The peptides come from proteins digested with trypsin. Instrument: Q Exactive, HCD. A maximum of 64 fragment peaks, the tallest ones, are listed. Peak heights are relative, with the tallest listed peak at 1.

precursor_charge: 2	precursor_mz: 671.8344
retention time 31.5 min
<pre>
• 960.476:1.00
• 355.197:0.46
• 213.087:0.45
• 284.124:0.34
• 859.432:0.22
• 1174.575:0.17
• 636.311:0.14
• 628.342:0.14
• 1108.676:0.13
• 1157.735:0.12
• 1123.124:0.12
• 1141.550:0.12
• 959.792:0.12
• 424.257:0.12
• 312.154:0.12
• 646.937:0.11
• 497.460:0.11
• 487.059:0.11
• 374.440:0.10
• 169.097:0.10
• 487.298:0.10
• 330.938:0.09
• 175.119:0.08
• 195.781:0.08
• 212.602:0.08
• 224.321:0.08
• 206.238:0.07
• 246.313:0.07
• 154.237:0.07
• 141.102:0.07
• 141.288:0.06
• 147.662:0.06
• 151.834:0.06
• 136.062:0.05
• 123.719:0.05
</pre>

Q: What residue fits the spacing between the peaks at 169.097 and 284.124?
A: Peak-to-peak difference 115.027; matches aspartate (D), residue mass 115.027.

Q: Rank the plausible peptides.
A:
1. APDVTEENIQAR (confidence 99%)

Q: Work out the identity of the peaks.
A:
141.102: a2
169.097: b2
175.119: y1
213.087: int. PD
284.124: b3
312.154: int. PDV
487.298: y4
636.311: y11^2
859.432: y7
960.476: y8
1174.575: y10

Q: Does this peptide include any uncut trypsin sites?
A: No.